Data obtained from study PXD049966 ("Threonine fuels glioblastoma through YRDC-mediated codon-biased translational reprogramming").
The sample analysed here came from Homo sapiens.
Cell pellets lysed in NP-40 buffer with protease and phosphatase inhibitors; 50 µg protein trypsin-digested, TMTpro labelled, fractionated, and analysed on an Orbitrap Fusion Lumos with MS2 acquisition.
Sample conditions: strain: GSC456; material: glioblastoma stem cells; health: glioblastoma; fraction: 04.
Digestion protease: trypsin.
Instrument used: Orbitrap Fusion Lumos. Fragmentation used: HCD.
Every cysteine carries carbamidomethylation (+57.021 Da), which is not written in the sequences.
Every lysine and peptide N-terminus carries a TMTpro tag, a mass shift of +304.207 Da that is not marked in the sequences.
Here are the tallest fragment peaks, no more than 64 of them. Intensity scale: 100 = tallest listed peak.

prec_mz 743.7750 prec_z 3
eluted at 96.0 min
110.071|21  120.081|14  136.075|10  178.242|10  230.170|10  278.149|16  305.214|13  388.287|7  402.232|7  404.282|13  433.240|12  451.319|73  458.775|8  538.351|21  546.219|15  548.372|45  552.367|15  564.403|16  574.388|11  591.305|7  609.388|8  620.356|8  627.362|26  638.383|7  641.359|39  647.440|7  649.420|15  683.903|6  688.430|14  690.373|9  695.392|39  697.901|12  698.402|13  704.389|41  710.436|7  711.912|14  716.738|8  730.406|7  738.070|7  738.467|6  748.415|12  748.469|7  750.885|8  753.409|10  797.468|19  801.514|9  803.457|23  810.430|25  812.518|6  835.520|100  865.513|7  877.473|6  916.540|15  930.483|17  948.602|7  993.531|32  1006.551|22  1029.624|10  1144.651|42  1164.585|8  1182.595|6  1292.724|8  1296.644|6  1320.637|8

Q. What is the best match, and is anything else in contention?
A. QEQLILDHLPSVTK
Probability: 0.99
Other contenders: none in contention

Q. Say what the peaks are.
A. y1 +K (451.319), y2 +T (552.367), y4 +SV (738.467), y5 +P (835.520), y6 +L (948.602), b3 +QEQ (690.373), b4 +L (803.457), b5 +I (916.540), b6 +L (1029.624), b7 +D (1144.651), b8^2 +H (641.359), b9^2 +L (697.901), immonium H (110.071), intact tag (305.214), b9^2 M+1 (698.402)